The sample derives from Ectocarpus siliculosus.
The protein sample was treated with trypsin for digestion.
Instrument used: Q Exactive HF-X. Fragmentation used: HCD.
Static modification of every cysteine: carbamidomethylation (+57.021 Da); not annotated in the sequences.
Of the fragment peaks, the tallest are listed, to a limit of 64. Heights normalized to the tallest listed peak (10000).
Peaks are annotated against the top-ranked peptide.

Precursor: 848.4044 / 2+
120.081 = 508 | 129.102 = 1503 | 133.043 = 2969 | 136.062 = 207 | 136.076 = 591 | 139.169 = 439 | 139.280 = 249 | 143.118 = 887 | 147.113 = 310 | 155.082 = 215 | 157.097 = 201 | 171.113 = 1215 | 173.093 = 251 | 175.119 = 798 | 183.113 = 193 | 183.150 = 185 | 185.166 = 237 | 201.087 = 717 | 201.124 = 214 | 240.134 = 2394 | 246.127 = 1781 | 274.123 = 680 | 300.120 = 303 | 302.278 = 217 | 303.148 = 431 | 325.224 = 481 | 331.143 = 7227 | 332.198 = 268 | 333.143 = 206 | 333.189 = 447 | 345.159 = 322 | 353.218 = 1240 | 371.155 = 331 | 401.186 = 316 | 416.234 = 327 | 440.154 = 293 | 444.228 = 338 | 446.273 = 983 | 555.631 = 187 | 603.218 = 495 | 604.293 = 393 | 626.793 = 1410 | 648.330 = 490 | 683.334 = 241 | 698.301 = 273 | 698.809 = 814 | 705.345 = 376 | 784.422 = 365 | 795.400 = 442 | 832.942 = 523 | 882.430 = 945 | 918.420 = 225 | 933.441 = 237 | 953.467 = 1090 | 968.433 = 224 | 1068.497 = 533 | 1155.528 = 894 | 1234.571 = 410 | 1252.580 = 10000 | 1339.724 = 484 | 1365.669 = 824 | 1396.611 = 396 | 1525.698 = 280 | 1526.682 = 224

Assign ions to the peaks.
1252.580 y12 | 331.143 b3 | 133.043 Imm-C(cam) | 246.127 CL-CO internal | 626.793 y12 2+ | 171.113 b2 | 953.467 y9 | 446.273 y4 | 882.430 y8 | 1155.528 y11 | 143.118 a2 | 1365.669 y13 | 175.119 y1 | 274.123 CL internal | 1068.497 y10 | 120.081 Imm-F | 648.330 y6 | 333.189 y3 | 795.400 y7 | 303.148 a3 | 1234.571 y12-H2O | 444.228 b4 | 371.155 PSDA internal | 416.234 a4 | 300.120 PSD internal | 1525.698 y14 | 683.334 y13 2+ | 201.124 IS internal | 183.113 IS-H2O internal

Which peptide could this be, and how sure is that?
AVCLPSDASFSDISAR (prob. 99%)